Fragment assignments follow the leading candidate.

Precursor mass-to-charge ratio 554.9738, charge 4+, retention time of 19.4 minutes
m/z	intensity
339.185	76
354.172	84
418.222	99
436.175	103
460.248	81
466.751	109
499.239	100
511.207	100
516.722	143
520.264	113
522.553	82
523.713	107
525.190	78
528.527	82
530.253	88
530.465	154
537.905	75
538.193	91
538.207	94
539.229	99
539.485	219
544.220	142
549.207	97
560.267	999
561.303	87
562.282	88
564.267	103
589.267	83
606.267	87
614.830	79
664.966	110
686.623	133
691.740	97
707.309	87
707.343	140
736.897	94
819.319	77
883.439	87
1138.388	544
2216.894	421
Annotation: y4 (560.267), y5 (707.343), y5²⁺ (354.172), y6²⁺ (418.222), b9 (1138.388), b11²⁺ (691.740), parent (2216.894), int. PM[Oxidation]KF (520.264)
ID: C[Carbamidomethyl]C[Carbamidomethyl]EDGMRDNPM[Oxidation]KFPC[Carbamidomethyl]QR 0.85; or none of these 0.15
Molecular formula: C86H137N29O30S5 | Calculated monoisotopic mass: 2215.8690 Da | Share of listed intensity explained: 44% | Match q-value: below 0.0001 | Source protein: Complement C3 (C3, Q2UVX4) | Precursor neutral mass: 2215.866 Da | Order not shown by the fragments: C1-N9, P10-M11, P14-R17

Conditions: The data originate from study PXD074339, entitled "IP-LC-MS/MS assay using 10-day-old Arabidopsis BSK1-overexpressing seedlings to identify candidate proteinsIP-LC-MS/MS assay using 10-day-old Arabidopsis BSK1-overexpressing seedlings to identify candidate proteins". Organism: Arabidopsis thaliana. Sample conditions: material: seedlings; time: 10 days; extract: anti-GFP immunoprecipitation. Cleavage enzyme: trypsin. Note that the data were acquired on timsTOF Pro with CID fragmentation.